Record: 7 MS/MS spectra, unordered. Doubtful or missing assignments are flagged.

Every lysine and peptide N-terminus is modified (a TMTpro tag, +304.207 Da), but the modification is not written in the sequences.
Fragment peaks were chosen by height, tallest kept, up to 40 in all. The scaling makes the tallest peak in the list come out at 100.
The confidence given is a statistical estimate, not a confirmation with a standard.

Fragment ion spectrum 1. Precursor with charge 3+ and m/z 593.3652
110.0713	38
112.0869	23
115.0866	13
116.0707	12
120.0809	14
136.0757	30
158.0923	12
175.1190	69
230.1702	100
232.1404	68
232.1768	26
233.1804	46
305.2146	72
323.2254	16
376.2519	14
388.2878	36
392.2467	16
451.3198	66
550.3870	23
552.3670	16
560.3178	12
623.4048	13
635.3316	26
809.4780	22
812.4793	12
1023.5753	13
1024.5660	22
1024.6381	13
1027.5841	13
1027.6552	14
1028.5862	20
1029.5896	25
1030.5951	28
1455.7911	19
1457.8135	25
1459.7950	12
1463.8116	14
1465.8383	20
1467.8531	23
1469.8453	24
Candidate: SKETTATK
Reliability: fairly high, 90%
Modifications: only the fixed ones
Residues whose order the peaks leave open: K2-T5
Peak labels: 305.2146 is cleaved tag, 392.2467 is b1, 451.3198 is y1, 552.3670 is y2, 623.4048 is y3

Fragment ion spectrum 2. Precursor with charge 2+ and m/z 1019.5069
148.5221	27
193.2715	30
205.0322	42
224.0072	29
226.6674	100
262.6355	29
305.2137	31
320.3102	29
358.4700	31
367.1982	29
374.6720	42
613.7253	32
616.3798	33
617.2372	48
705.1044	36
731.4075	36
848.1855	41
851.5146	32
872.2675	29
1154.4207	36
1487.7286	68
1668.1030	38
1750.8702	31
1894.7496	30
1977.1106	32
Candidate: MDPMNIWDDIITNR
Reliability: low, 60%
Peak labels: 305.2137 is cleaved tag, 616.3798 is y5, 731.4075 is y6, 1487.7286 is y12

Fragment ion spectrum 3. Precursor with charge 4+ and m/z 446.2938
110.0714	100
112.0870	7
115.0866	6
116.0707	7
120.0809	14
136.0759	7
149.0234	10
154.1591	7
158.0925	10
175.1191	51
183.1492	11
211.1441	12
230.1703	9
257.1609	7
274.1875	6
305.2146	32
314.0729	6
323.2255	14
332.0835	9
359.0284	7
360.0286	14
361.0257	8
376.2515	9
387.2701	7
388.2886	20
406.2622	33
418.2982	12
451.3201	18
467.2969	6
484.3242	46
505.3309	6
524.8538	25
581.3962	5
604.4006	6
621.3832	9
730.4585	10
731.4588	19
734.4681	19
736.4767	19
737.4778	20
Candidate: TPLKIHPLVR
Reliability: high, 99%
Modifications: only the fixed ones
Residues whose order the peaks leave open: P2-K4
Peak labels: 110.0714 is imm H, 112.0870 is imm R-NH3, 158.0925 is y1-NH3, 175.1191 is y1, 183.1492 is internal PL-CO, 211.1441 is internal PL, 257.1609 is y2-NH3, 274.1875 is y2, 305.2146 is cleaved tag, 387.2701 is y3, 406.2622 is b1, 467.2969 is y4-NH3, 484.3242 is y4, 524.8538 is b4^2, 581.3962 is b5^2, 621.3832 is y5, 734.4681 is y6

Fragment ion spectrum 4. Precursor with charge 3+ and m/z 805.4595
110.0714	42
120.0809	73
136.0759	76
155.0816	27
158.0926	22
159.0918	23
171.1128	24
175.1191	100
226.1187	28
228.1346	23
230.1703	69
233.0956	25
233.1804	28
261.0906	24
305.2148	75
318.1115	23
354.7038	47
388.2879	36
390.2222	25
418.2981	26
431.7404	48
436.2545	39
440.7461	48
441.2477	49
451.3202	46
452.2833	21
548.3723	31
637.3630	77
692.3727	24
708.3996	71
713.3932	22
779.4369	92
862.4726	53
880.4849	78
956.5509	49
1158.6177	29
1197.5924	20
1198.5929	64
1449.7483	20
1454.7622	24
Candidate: MKQFLSDEQNILALR
Reliability: fairly high, 90%
Modifications: only the fixed ones
Residues whose order the peaks leave open: K2-L5, S6-D7, E8-L14
Peak labels: 120.0809 is imm F, 158.0926 is y1-NH3, 175.1191 is y1, 305.2148 is cleaved tag, 436.2545 is b1, 956.5509 is y8, 1158.6177 is y10

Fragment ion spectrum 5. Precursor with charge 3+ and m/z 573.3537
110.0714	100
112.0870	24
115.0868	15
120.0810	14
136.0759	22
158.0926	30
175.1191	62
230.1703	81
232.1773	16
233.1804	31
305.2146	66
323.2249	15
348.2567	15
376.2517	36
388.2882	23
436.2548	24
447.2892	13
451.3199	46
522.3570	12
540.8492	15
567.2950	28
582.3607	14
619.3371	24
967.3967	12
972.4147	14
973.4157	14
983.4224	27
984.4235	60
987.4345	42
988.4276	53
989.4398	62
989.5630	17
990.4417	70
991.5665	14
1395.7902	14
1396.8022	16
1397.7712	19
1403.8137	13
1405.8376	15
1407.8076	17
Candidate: AAEKQMK
Reliability: fairly high, 90%
Modifications: only the fixed ones
Residues whose order the peaks leave open: E3-Q5
Peak labels: 305.2146 is cleaved tag, 348.2567 is a1, 376.2517 is b1, 447.2892 is b2, 451.3199 is y1, 582.3607 is y2

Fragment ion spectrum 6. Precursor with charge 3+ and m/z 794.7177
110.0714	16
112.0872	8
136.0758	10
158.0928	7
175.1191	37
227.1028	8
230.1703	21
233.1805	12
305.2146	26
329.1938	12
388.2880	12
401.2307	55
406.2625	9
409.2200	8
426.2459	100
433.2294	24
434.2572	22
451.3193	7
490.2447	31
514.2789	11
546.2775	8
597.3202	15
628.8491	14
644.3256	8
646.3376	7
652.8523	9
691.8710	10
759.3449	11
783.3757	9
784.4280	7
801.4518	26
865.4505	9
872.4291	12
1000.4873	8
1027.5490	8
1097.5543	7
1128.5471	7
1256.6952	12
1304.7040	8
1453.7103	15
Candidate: RAM[Oxidation]ADPEVQQIMSDPAM[Oxidation]R
Reliability: low, 55%
Peak labels: 112.0872 is imm R-NH3, 158.0928 is y1-NH3, 175.1191 is y1, 305.2146 is cleaved tag, 329.1938 is y3-CH4SO, 426.2459 is y4-CH4SO, 433.2294 is b5^2, 490.2447 is y4, 546.2775 is b7^2, 759.3449 is y7-CH4SO, 801.4518 is b5-CH4SO, 865.4505 is b5, 872.4291 is y8-CH4SO, 1000.4873 is y9-CH4SO, 1027.5490 is b7-CH4SO, 1128.5471 is y10-CH4SO, 1453.7103 is y13-CH4SO

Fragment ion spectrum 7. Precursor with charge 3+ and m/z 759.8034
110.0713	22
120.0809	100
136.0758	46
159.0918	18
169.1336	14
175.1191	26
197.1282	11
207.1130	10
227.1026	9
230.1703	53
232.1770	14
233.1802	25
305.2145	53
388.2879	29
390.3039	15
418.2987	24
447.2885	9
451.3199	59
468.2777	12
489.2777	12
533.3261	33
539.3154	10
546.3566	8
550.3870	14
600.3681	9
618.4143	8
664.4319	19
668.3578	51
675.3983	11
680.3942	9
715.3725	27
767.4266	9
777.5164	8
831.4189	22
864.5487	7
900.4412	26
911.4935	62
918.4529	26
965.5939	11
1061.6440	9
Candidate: IDFSKLTSLNVK
Reliability: high, 99%
Modifications: only the fixed ones
Residues whose order the peaks leave open: none
Peak labels: 120.0809 is imm F, 305.2145 is cleaved tag, 390.3039 is a1, 418.2987 is b1, 451.3199 is y1, 533.3261 is b2, 550.3870 is y2, 600.3681 is b5^2, 664.4319 is y3, 680.3942 is b3, 767.4266 is b4, 777.5164 is y4, 864.5487 is y5, 965.5939 is y6, 1061.6440 is y7-NH3

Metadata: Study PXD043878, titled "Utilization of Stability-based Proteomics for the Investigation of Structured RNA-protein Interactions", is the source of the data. Sample from Homo sapiens. The protease here was trypsin. Measured on Orbitrap Exploris 480 (HCD).